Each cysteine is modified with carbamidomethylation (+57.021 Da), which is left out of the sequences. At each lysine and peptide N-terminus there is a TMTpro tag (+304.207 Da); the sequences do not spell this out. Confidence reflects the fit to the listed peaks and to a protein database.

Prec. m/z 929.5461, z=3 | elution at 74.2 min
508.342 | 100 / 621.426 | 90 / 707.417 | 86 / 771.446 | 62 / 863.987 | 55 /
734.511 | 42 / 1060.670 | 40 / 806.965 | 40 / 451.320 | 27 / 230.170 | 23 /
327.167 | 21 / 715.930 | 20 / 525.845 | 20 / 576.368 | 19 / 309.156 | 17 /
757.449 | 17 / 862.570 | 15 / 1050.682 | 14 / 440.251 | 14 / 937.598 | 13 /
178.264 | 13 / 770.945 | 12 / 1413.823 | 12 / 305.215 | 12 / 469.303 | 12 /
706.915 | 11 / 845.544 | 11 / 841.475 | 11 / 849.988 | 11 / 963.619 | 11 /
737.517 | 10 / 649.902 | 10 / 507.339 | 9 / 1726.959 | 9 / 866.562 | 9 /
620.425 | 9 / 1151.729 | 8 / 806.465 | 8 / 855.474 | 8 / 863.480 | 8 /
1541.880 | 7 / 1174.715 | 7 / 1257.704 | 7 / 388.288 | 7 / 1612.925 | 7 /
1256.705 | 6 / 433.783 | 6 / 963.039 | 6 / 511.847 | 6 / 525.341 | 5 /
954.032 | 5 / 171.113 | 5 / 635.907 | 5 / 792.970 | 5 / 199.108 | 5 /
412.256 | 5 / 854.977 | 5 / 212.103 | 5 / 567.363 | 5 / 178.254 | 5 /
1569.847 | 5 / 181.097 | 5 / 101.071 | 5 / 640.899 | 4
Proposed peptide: KEALTFDQANPTQILGK
Confidence: secure
Mods: only the fixed ones | Calculated monoisotopic mass: 2785.6160 Da | Explained intensity: 81% | Bonds covered: 16 of 16 | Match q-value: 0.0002 | Source protein: Phospholipase A-2-activating protein (Plaa, P27612) | Location: 538-554 | Neutral mass: 2785.616 Da
Peak annotations: 101.071 is immonium Q | 171.113 is internal LG | 181.097 is internal PT-H2O | 199.108 is internal PT | 212.103 is internal NP | 305.215 is whole tag | 309.156 is internal PTQ-H2O | 327.167 is internal PTQ | 412.256 is internal QILG | 433.783 is b2++ | 440.251 is internal PTQI | 451.320 is y1 | 469.303 is b3++ | 508.342 is y2 | 525.845 is b4++ | 567.363 is b5-H2O++ | 576.368 is b5++ | 621.426 is y3 | 640.899 is b6-H2O++ | 649.902 is b6++ | 707.417 is b7++ | 734.511 is y4 | 737.517 is b1 | 771.446 is b8++ | 806.965 is b9++ | 845.544 is y5-NH3 | 854.977 is b10-H2O++ | 855.474 is b10-NH3++ | 862.570 is y5 | 863.987 is b10++ | 866.562 is b2 | 937.598 is b3 | 954.032 is b12-H2O++ | 963.039 is b12++ | 963.619 is y6 | 1050.682 is b4 | 1060.670 is y7 | 1151.729 is b5 | 1174.715 is y8 | 1413.823 is b7 | 1541.880 is b8 | 1612.925 is b9 | 1726.959 is b10

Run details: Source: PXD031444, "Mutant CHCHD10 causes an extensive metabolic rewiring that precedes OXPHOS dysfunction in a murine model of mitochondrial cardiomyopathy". Derived from Mus musculus. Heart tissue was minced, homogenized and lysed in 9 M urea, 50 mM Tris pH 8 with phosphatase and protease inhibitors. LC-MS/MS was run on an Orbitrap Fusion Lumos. Sample details: material: heart. Proteins were proteolysed with trypsin. Spectra were recorded on Orbitrap Fusion Lumos using HCD fragmentation.